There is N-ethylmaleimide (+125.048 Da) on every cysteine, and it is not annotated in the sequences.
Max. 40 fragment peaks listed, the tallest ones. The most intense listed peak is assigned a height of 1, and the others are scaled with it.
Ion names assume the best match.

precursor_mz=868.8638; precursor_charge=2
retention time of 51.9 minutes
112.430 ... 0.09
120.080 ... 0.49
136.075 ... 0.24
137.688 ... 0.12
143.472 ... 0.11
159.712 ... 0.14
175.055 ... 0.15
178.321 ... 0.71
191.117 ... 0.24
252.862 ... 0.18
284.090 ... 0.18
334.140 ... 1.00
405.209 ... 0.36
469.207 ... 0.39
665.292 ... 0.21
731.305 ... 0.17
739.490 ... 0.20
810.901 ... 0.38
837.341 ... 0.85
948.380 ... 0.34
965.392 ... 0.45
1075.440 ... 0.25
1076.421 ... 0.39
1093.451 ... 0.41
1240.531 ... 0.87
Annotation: 405.209 y4, 665.292 y6 +ME, 837.341 y8 +GD, 965.392 y9 +Q, 1093.451 y10 +Q, 1240.531 y11 +F, 334.140 b3 +FAD, 948.380 y9-NH3, 1075.440 y10-H2O, 1076.421 y10-NH3, 191.117 a2, 120.080 imm(F), 136.075 imm(Y)
Proposed sequence: FADYFQQGDMESNGK
Assignment confidence: very strong, 99%
Calculated mass: 1735.7148 Da

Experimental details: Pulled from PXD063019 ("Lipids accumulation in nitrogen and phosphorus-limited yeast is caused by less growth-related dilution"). Species listed for the study: Yarrowia lipolytica and Rhodotorula toruloides. Sample details: strain: IFO0880; material: cells; method: label-free data-dependent acquisition, Orbitrap Fusion Lumos. Proteins were subjected to digestion with trypsin. Fragmentation = HCD.